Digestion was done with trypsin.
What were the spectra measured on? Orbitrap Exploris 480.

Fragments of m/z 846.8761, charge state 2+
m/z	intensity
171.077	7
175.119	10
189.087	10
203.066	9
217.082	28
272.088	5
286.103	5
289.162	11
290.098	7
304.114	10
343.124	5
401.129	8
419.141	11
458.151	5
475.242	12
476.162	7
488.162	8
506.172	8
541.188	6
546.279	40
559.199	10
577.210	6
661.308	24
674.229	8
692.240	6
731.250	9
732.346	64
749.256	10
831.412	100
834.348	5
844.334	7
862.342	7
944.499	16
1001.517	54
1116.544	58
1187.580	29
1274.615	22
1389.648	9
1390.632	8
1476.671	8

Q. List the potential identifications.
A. TDSDSADGIVADAWNR
Posterior probability: 0.99

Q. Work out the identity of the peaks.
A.
175.119 y1
189.087 a2
203.066 int. DS
217.082 b2
272.088 int. SDS-H2O
286.103 b3-H2O
289.162 y2
290.098 int. SDS
304.114 b3
401.129 b4-H2O
419.141 b4
475.242 y3
488.162 b5-H2O
506.172 b5
546.279 y4
559.199 b6-H2O
577.210 b6
661.308 y5
674.229 b7-H2O
692.240 b7
731.250 b8-H2O
732.346 y6
749.256 b8
831.412 y7
834.348 a9
844.334 b9-H2O
862.342 b9
944.499 y8
1001.517 y9
1116.544 y10
1187.580 y11
1274.615 y12
1389.648 y13
1476.671 y14

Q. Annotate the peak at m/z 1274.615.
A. m/z 1274.615 corresponds to y12, i.e. the last 12 residues (SADGIVADAWNR), charge 1+.

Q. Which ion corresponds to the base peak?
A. m/z: 831.412 | Ion: y7 | Description: the last 7 residues (VADAWNR), charge 1+